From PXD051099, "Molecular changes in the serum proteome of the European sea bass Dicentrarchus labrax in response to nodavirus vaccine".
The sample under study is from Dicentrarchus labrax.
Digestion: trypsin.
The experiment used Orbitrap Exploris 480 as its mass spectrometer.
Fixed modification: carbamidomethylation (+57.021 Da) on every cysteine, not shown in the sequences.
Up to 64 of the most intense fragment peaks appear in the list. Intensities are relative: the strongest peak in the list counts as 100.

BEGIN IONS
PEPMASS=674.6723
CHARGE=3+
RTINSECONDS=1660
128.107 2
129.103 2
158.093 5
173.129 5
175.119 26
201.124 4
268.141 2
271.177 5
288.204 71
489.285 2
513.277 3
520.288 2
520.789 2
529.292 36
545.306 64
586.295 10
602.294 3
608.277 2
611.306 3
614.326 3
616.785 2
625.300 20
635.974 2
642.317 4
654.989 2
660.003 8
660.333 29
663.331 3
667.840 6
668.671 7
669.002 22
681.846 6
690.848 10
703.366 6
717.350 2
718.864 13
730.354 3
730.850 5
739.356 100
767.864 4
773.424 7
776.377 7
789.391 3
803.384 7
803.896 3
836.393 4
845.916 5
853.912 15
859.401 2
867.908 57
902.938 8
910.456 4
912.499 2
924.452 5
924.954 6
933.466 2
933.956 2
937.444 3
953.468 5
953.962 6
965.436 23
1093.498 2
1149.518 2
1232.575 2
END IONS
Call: VTNRDSYEQRIN(deam)GAEIR - very strong, 99%
Elemental formula: C83H136N28O31; Calculated monoisotopic mass: 2020.9926 Da; Precursor mass error: +1.2 ppm; Intensity explained: 87%; From protein: Fucose binding lectin (B5AXH0); Organism: Dicentrarchus labrax; Observed mass: 2020.995 Da; Order not fixed by the main ion series: V1-T2, N3-R4, S6-Y7
Identified fragments:
158.093: y1-NH3
173.129: a2
175.119: y1
201.124: b2
271.177: y2-NH3
288.204: y2
513.277: int QRIN(deam)
520.288: y9-H2O^2
520.789: y9-H2O^2 13C
529.292: y9^2
545.306: y5
586.295: b5
616.785: b10-NH3^2
625.300: b10^2
642.317: y6-H2O
660.333: y6
668.671: parent-H2O^3
669.002: parent-NH3^3
681.846: b11^2
718.864: y12^2
730.354: b12-H2O^2
730.850: b12-NH3^2
739.356: b12^2
767.864: b13^2
773.424: y7
776.377: y13^2
803.384: b14^2
836.393: b7
845.916: y14-NH3^2
859.401: b15-NH3^2
867.908: b15^2
902.938: y15-NH3^2
912.499: y8-NH3
924.452: b16^2
924.954: b16^2 13C
937.444: a8
953.468: y16-NH3^2
953.962: y16-NH3^2 13C
965.436: b8
1093.498: b9
1232.575: b10-NH3